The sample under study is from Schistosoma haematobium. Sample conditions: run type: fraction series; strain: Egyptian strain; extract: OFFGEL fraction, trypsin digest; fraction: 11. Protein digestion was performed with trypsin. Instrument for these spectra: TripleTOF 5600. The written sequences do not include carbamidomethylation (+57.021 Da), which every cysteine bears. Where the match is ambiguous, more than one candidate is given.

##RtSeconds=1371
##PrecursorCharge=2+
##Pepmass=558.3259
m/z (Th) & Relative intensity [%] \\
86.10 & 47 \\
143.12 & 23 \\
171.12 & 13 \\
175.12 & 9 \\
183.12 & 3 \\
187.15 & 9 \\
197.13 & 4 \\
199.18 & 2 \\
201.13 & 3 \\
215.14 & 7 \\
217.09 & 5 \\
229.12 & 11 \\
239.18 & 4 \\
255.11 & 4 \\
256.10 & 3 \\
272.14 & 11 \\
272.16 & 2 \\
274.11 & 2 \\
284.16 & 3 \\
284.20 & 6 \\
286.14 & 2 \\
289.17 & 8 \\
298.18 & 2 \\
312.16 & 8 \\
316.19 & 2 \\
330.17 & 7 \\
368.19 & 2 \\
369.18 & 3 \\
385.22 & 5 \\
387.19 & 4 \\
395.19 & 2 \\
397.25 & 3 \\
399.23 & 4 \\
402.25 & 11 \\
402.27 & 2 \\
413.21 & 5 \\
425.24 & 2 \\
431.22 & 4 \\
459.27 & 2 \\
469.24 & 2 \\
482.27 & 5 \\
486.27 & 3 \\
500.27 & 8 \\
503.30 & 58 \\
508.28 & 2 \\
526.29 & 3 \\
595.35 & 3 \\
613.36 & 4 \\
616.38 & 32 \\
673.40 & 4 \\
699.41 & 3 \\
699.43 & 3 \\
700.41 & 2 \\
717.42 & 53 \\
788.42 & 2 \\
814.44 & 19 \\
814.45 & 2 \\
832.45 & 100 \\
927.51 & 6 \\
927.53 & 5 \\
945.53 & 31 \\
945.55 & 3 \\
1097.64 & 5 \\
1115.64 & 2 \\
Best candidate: GLIDTITLNR
Conf.: 0.99
Not ruled out: n/a
Explained intensity: 65% | Backbone bonds with an ion: 7 of 9 | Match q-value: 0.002 | Observed mass: 1114.637 Da
Fragment ions:
| m/z | ion |
|---|---|
| 272.14 | y2-17 |
| 284.20 | b3 |
| 289.17 | y2 |
| 312.16 | IDT-18 internal |
| 316.19 | TIT internal |
| 330.17 | IDT internal |
| 385.22 | y3-17 |
| 399.23 | b4 |
| 402.25 | y3 |
| 431.22 | DTIT internal |
| 482.27 | b5-18 |
| 486.27 | y4-17 |
| 500.27 | b5 |
| 503.30 | y4 |
| 595.35 | b6-18 |
| 613.36 | b6 |
| 616.38 | y5 |
| 699.41 | y6-18 |
| 700.41 | y6-17 |
| 717.42 | y6 |
| 814.44 | y7-18 |
| 832.45 | y7 |
| 927.53 | y8-18 |
| 945.53 | y8 |
| 1115.64 | parent |